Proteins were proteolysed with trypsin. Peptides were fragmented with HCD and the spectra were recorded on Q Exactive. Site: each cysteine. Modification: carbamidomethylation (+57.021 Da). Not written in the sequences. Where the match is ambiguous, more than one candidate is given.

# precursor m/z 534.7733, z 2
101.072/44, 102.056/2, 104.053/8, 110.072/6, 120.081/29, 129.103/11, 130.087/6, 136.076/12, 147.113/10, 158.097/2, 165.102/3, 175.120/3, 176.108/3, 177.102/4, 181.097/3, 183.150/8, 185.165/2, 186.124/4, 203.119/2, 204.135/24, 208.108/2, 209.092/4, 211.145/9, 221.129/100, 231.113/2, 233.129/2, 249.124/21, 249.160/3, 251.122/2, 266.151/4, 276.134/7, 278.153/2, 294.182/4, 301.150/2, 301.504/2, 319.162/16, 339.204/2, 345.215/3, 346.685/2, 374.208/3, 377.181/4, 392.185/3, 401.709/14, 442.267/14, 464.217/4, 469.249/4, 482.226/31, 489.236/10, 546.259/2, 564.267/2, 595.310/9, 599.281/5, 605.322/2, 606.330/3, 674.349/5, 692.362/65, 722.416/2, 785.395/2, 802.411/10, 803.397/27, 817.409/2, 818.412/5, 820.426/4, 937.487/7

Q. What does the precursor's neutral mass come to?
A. First m/z − 1.00728, then × 2: 1067.532 Da.

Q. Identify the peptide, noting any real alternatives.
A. TFQPIYDGK
Probability correct: 0.99

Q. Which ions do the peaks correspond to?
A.
imm. Q 101.07
imm. F 120.08
y1-H2O 129.10
y1-NH3 130.09
imm. Y 136.08
y1 147.11
internal-PI-CO 183.15
y2-H2O 186.12
y2 204.14
internal-PI 211.15
a2 221.13
b2-H2O 231.11
b2 249.12
internal-FQ 276.13
y3-H2O 301.15
y3 319.16
internal-QPI 339.20
y6++ 346.69
internal-PIY 374.21
b3 377.18
internal-IYD 392.19
y7-H2O++ 401.71
y4-H2O 464.22
y4 482.23
internal-PIYD 489.24
internal-PIYDG 546.26
y5 595.31
y6-H2O 674.35
y6 692.36
y7-H2O 802.41
y7-NH3 803.40
y7 820.43